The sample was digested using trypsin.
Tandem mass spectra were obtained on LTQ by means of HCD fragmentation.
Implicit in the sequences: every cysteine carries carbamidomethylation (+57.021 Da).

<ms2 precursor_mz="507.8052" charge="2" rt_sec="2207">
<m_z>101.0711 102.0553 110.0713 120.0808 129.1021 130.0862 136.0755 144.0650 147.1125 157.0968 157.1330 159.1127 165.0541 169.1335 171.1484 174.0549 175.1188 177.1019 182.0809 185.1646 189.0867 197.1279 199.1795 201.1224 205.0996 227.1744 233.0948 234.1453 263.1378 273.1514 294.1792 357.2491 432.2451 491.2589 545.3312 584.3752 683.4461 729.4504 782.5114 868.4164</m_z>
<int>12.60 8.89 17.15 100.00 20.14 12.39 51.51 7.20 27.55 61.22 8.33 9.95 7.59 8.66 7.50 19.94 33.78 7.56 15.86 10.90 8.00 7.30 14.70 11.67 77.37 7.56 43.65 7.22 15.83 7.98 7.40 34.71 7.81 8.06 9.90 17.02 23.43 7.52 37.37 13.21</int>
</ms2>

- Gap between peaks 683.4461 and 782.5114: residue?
  The separation is 99.0653, consistent with valine (V) at residue mass 99.0684.

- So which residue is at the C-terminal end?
  Lysine, written K.

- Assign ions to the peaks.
  147.1125 (y1) | 357.2491 (y3) | 584.3752 (y5) | 683.4461 (y6) | 782.5114 (y7) | 233.0948 (b2) | 129.1021 (y1-H2O) | 130.0862 (y1-NH3) | 205.0996 (a2)

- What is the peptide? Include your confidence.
  TMVVLNPLK
Confidence: 0.99

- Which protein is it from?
  Glutamine--tRNA ligase, cytoplasmic (OVA9, Q8W4F3), residues 581 to 589 (other genes whose proteins hold it: 1).

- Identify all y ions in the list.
  y1, y3, y5, y6 and y7.

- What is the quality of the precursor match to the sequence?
  The computed m/z is 507.8044; the error is therefore +1.5 ppm.

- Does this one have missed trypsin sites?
  No site was missed.